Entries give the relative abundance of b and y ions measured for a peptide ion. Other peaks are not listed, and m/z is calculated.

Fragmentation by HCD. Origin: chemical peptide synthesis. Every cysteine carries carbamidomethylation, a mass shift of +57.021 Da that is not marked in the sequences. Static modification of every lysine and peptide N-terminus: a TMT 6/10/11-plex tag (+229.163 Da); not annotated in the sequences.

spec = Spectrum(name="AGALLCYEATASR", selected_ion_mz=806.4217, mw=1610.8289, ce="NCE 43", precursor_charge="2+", mz_values=[175.119,262.151,301.207,333.188,358.229,429.266,434.236,505.273,542.350,634.315,655.434,797.379,815.465,957.409,978.528,1070.494,1107.571,1183.578,1311.636,1437.724], intensity_values=[69,12,43,15,54,96,10,53,100,9,84,13,52,13,9,13,12,6,16,7], annotation=["y1","y2","b1","y3","b2","b3","y4","y5","b4","y6","b5","y7","b6","y8","b7","y9","b8","y10","y12","b12"])

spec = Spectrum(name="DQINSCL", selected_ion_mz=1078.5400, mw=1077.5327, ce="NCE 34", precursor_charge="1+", mz_values=[292.133,345.197,473.256,586.340,700.383,787.415,947.445], intensity_values=[3,64,100,38,36,16,8], annotation=["y2","b1","b2","b3","b4","b5","b6"])

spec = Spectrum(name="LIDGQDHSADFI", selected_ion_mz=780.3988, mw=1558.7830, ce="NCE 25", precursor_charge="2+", mz_values=[279.170,343.254,456.338,504.769,548.285,552.266,571.365,583.804,641.317,689.325,714.852,756.445,804.352,871.472,989.432,1008.531], intensity_values=[2,2,2,10,22,2,10,19,100,4,62,2,1,6,4,5], annotation=["y2","b1","b2","b7(2+)","b8(2+)","y5","b3","b9(2+)","b10(2+)","y6","b11(2+)","b5","y7","b6","y9","b7"])

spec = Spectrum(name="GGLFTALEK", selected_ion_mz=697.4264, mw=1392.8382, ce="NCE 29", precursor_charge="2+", mz_values=[287.192,344.213,376.276,457.297,505.318,604.366,618.402,689.440,705.413,776.450,790.487,889.534,937.556,1018.577,1050.640,1107.661], intensity_values=[11,9,100,54,42,50,46,54,53,43,63,48,72,79,10,8], annotation=["b1","b2","y1","b3","y2","b4","y3","y4","b5","b6","y5","b7","y6","b8","y7","y8"])

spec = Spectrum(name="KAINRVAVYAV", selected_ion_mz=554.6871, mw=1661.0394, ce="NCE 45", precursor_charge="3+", mz_values=[118.086,189.123,294.218,329.736,386.278,443.300,521.350,570.885,587.428,606.403,655.937,737.469,1075.626], intensity_values=[58,42,18,30,44,51,51,33,7,100,49,21,7], annotation=["y1","y2","b1(2+)","b2(2+)","b3(2+)","b4(2+)","b5(2+)","b6(2+)","b1","b7(2+)","b8(2+)","b9(2+)","y10"])

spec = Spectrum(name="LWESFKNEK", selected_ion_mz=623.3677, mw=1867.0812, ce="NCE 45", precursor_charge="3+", mz_values=[343.254,376.276,488.813,505.318,529.334,562.347,605.863,619.361,625.371,658.376,670.385,745.408,746.914,763.424,892.477,976.619,1210.720,1339.762,1525.842], intensity_values=[100,52,6,24,32,4,11,45,2,43,6,29,2,10,10,4,6,3,2], annotation=["b1","y1","y4(2+)","y2","b2","y5(2+)","y6(2+)","y3","b6(2+)","b3","y7(2+)","b4","b8(2+)","y8(2+)","b5","y4","y6","y7","y8"])

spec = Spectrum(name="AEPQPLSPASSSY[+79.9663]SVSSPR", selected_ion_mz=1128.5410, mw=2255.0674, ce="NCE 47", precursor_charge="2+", mz_values=[175.119,272.172,301.207,359.204,430.250,446.236,527.303,545.304,632.336,655.361,752.414,865.498,875.366,952.530,962.398,1049.430,1136.462,1304.552], intensity_values=[26,38,100,15,98,14,21,6,6,38,3,4,2,3,2,3,3,3], annotation=["y1","y2","b1","y3","b2","y4","b3","y5","y6","b4","b5","b6","y7","b7","y8","y9","y10","y12"])

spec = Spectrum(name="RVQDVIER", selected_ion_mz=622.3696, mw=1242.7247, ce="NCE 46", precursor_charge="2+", mz_values=[175.119,304.162,364.716,386.271,414.250,417.246,470.793,485.340,516.314,613.398,728.425,759.400,827.494,858.468,940.578], intensity_values=[97,8,100,14,10,5,3,6,41,8,54,5,9,11,2], annotation=["y1","y2","b4(2+)","b1","b5(2+)","y3","b6(2+)","b2","y4","b3","b4","y6","b5","y7","b6"])

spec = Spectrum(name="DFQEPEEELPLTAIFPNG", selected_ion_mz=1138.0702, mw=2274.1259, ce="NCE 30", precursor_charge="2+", mz_values=[190.082,287.135,345.197,434.203,547.287,620.324,749.367,929.509,975.462,1104.505,1233.547,1346.631,1556.768,1657.816,1728.853,1841.937,1989.005], intensity_values=[11,100,2,51,2,5,35,4,7,8,28,96,7,4,7,10,7], annotation=["y2","y3","b1","y4","y5","b3","b4","y9","b6","b7","b8","b9","b11","b12","b13","b14","b15"])

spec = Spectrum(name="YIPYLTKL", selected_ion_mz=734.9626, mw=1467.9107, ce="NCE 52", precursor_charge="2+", mz_values=[393.234,489.360,506.318,590.407,703.492,766.434,866.555], intensity_values=[100,8,18,9,3,1,1], annotation=["b1","y2","b2","y3","y4","b4","y5"])

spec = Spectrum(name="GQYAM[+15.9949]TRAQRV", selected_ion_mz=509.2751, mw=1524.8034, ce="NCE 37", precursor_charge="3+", mz_values=[118.086,274.187,287.192,315.196,365.720,402.246,415.250,473.283,474.756,527.271,578.314,626.819,649.351], intensity_values=[2,4,9,37,20,8,100,47,5,7,91,12,54], annotation=["y1","y2","b1","y5(2+)","y6(2+)","y3","b2","y4","y8(2+)","b7(2+)","b3","b9(2+)","b4"])